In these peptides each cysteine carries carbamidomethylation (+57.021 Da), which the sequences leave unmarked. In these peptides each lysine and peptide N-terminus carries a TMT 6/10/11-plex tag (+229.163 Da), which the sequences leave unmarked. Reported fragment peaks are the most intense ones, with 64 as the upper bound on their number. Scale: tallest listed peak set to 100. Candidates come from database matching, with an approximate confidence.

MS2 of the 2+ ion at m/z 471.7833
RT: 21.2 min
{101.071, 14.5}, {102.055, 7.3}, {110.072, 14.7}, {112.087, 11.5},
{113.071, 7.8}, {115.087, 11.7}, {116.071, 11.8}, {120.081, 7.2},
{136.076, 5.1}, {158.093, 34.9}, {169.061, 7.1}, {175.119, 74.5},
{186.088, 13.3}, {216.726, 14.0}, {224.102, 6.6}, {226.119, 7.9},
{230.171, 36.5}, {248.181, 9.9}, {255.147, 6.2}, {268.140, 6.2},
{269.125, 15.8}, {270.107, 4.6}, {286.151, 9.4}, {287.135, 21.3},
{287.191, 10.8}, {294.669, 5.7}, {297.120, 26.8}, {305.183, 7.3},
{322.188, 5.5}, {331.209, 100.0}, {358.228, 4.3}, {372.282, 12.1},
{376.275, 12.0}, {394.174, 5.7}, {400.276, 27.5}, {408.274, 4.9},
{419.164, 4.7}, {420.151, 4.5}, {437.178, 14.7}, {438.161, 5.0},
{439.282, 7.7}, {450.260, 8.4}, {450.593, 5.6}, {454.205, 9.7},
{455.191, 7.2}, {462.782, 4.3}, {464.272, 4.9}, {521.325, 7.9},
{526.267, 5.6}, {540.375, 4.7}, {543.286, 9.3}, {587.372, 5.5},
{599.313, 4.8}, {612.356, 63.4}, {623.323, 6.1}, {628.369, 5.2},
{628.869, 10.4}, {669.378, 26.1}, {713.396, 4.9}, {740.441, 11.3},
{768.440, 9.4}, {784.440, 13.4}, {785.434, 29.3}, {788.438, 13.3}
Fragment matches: 331.21 -> y3 | 175.12 -> y1 | 612.36 -> b4 | 230.17 -> intact tag | 158.09 -> y1-NH3 | 400.28 -> b2 | 669.38 -> b5 | 372.28 -> a2 | 112.09 -> R-NH3 immonium | 287.19 -> b1 | 768.44 -> b6 | 543.29 -> y5 | 526.27 -> y5-NH3 | 270.11 -> int PDG | 462.78 -> p-H2O++
Match: GLPDGVR [good]
Formula: C38[13C]4H72N11[15N]O12 | Bonds covered: 5 of 6 | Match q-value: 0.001 | Protein match: Protein phosphatase 6, regulatory subunit 3 (Ppp6r3, A0ABK0LZ23) | Location: 487-493 | Protein's organism: Rattus norvegicus | Measured neutral mass: 941.552 Da

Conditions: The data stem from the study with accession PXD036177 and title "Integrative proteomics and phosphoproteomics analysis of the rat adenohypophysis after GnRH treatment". In terms of species, the sample is from Rattus norvegicus. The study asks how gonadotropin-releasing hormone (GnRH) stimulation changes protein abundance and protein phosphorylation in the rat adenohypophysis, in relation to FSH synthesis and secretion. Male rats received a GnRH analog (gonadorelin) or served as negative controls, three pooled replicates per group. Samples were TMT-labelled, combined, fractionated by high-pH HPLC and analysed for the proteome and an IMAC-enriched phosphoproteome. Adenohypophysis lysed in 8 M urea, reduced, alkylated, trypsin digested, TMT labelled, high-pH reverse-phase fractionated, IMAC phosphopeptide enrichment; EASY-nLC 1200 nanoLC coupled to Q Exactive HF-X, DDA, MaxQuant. Recorded for this sample: material: adenohypophysis; multiplexed conditions: negative control and GnRH (gonadorelin) treated. The proteins had been digested by trypsin. Fragmentation by HCD.